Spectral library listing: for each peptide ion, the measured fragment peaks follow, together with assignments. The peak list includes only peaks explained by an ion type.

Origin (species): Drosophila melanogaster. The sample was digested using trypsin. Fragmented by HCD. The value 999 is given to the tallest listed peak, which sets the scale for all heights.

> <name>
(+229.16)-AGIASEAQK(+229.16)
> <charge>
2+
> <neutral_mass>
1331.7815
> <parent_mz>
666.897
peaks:
230.170 [999] = tag ion
273.213 [202] = a1
288.120 [35] = ASE internal
301.208 [209] = b1
330.235 [43] = a2
358.230 [416] = b2
359.157 [20] = ASEA internal
376.277 [333] = y1
443.320 [290] = a3
471.314 [370] = b3
487.309 [50] = y2-NH3
504.336 [184] = y2
514.357 [47] = a4
542.351 [230] = b4
575.373 [315] = y3
601.389 [52] = a5
611.374 [15] = b5-H2O
629.384 [177] = b5
657.894 [47] = parent-H2O²⁺
658.386 [27] = parent-NH3²⁺
686.406 [20] = y4-H2O
704.414 [97] = y4
730.433 [156] = a6
740.416 [33] = b6-H2O
758.427 [304] = b6
791.448 [214] = y5
801.468 [21] = a7
829.465 [202] = b7
862.486 [274] = y6
929.525 [68] = a8
957.521 [138] = b8
1032.591 [212] = y8
Posterior probability: 99%

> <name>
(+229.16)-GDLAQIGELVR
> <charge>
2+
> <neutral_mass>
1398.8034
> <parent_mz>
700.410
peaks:
112.087 [234] = R-NH3 immonium
158.093 [268] = y1-NH3
175.119 [845] = y1
230.170 [866] = tag ion
257.160 [369] = y2-NH3
300.155 [552] = DLA internal
387.271 [285] = y3
402.219 [981] = b2
515.303 [413] = b3
558.345 [340] = a4
586.341 [561] = b4
686.404 [246] = a5
714.399 [999] = b5
884.506 [305] = b7
Posterior probability: 99%

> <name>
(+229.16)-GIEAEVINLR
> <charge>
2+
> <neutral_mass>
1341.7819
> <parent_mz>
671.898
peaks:
112.087 [58] = R-NH3 immonium
158.093 [119] = y1-NH3
175.119 [544] = y1
200.140 [105] = IN-CO internal
201.087 [55] = EA internal
228.135 [130] = IN internal
229.119 [27] = EV internal
230.171 [328] = tag ion
259.197 [73] = a1
271.177 [96] = y2-NH3
287.192 [204] = b1
288.203 [81] = y2
300.156 [54] = AEV internal
327.203 [37] = VIN internal
330.130 [54] = EAE internal
372.282 [153] = a2
385.220 [128] = y3-NH3
400.276 [119] = b2
402.247 [43] = y3
429.199 [38] = EAEV internal
498.305 [25] = y4-NH3
501.324 [62] = a3
515.331 [53] = y4
529.319 [238] = b3
572.361 [40] = a4
600.357 [263] = b4
614.400 [193] = y5
662.894 [30] = parent-H2O²⁺
701.404 [164] = a5
729.399 [999] = b5
743.442 [50] = y6
800.473 [106] = a6
814.480 [216] = y7
828.468 [559] = b6
913.559 [25] = a7
925.514 [26] = y8-H2O
941.553 [145] = b7
943.522 [142] = y8
1055.596 [126] = b8
Posterior probability: 99%